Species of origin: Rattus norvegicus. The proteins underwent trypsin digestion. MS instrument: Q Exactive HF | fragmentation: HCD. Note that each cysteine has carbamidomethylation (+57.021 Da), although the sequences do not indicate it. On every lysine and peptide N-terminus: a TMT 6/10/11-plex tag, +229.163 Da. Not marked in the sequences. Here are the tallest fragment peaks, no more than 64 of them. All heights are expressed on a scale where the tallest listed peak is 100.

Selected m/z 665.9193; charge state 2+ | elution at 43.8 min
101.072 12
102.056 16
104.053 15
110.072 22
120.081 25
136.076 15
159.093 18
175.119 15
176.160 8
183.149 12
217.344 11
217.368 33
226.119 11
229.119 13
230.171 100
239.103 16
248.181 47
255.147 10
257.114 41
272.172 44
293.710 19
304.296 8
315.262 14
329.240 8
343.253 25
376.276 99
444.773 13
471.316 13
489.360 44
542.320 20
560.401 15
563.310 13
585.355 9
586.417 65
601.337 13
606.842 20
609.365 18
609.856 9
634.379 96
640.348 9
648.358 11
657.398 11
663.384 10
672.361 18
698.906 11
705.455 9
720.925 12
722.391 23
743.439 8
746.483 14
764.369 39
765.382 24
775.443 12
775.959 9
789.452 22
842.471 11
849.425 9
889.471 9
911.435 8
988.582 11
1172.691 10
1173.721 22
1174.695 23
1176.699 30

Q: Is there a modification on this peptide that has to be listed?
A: No, none to report.

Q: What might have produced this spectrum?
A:
1) LQNWALK - 99%

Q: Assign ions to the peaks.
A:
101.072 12 imm Q
102.056 16 ?
104.053 15 ?
110.072 22 ?
120.081 25 ?
136.076 15 ?
159.093 18 imm W
175.119 15 ?
176.160 8 ?
183.149 12 ?
217.344 11 ?
217.368 33 ?
226.119 11 ?
229.119 13 ?
230.171 100 intact tag
239.103 16 ?
248.181 47 ?
255.147 10 ?
257.114 41 ?
272.172 44 ?
293.710 19 ?
304.296 8 ?
315.262 14 a1
329.240 8 ?
343.253 25 b1
376.276 99 y1
444.773 13 ?
471.316 13 b2
489.360 44 y2
542.320 20 ?
560.401 15 y3
563.310 13 ?
585.355 9 b3
586.417 65 ?
601.337 13 ?
606.842 20 ?
609.365 18 ?
609.856 9 ?
634.379 96 ?
640.348 9 ?
648.358 11 ?
657.398 11 parent-NH3++
663.384 10 ?
672.361 18 ?
698.906 11 ?
705.455 9 ?
720.925 12 ?
722.391 23 ?
743.439 8 ?
746.483 14 y4
764.369 39 ?
765.382 24 ?
775.443 12 ?
775.959 9 ?
789.452 22 ?
842.471 11 b5
849.425 9 ?
889.471 9 ?
911.435 8 ?
988.582 11 y6
1172.691 10 ?
1173.721 22 ?
1174.695 23 ?
1176.699 30 ?

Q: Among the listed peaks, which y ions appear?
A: y1, y2, y3, y4 and y6.